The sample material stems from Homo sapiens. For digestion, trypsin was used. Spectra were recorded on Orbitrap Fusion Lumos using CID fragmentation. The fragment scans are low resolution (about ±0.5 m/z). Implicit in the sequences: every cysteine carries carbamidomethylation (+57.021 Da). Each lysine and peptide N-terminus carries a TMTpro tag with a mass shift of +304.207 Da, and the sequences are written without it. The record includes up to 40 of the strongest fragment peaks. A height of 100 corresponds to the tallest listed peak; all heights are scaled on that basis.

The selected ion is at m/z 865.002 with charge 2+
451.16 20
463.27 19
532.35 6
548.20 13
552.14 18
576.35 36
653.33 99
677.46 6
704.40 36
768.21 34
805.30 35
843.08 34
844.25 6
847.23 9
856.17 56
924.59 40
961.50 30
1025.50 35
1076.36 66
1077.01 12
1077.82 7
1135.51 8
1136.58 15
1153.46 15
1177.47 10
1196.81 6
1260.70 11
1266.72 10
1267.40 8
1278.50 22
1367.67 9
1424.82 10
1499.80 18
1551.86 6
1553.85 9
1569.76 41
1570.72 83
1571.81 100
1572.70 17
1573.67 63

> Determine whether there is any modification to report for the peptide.
No modifications to list.

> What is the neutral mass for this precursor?
1727.989 Da, found by subtracting 1.00728 from the m/z and multiplying the difference by 2.

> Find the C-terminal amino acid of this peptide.
Lysine, i.e. K.

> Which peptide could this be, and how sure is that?
GTIQTGVDTTK, 99%

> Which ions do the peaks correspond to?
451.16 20 y_1
463.27 19 b_2
532.35 6 n/a
548.20 13 a_3
552.14 18 y_2
576.35 36 b_3
653.33 99 y_3
677.46 6 n/a
704.40 36 b_4
768.21 34 y_4
805.30 35 b_5
843.08 34 n/a
844.25 6 n/a
847.23 9 n/a
856.17 56 prec-H2O++
924.59 40 y_6
961.50 30 b_7
1025.50 35 y_7
1076.36 66 b_8
1077.01 12 n/a
1077.82 7 n/a
1135.51 8 y_8-H2O
1136.58 15 y_8-NH3
1153.46 15 y_8
1177.47 10 b_9
1196.81 6 n/a
1260.70 11 b_10-H2O
1266.72 10 y_9
1267.40 8 n/a
1278.50 22 b_10
1367.67 9 y_10
1424.82 10 n/a
1499.80 18 n/a
1551.86 6 n/a
1553.85 9 n/a
1569.76 41 n/a
1570.72 83 n/a
1571.81 100 n/a
1572.70 17 n/a
1573.67 63 n/a

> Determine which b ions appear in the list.
b2, b3, b4, b5, b7, b8, b9 and b10.

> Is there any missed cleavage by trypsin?
Missed cleavages: none.